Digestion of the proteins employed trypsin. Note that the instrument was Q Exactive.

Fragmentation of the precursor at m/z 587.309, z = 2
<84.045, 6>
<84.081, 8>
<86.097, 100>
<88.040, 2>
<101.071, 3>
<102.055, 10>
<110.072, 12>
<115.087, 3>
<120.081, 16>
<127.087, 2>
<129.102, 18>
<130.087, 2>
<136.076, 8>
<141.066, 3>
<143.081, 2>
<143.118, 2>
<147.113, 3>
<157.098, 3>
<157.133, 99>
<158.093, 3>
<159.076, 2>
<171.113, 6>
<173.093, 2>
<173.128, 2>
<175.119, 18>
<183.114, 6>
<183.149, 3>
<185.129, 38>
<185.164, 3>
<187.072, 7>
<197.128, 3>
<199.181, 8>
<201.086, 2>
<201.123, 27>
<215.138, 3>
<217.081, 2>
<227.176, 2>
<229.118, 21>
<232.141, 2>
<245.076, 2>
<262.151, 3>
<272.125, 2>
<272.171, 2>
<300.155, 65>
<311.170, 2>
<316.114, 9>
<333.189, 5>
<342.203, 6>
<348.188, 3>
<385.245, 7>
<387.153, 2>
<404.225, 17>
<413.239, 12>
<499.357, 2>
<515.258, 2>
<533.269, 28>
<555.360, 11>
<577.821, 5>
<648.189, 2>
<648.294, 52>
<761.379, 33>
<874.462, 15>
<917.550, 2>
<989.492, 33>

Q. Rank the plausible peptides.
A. AIDLIDEAASR [99%]

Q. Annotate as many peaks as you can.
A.
86.10 immonium L/I
157.13 a2
300.16 b3
648.29 y6
185.13 b2
761.38 y7
989.49 y9
533.27 y5
201.12 int ID-28
229.12 int ID
175.12 y1
404.23 y4
874.46 y8
413.24 b4
102.06 immonium E
316.11 int DEA
199.18 int LI-28
385.25 a4
84.05 immonium E-18
342.20 int IDL
333.19 y3
115.09 int AA-28
141.07 int AS-18
158.09 y1-17
262.15 y2
159.08 int AS
201.09 int EA
143.08 int AA
173.09 int EA-28
515.26 y5-18
245.08 int DE
272.13 int EAA
387.15 int DEAA
227.18 int LI
88.04 immonium D
217.08 int DE-28

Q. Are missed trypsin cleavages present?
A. Missed sites: 0.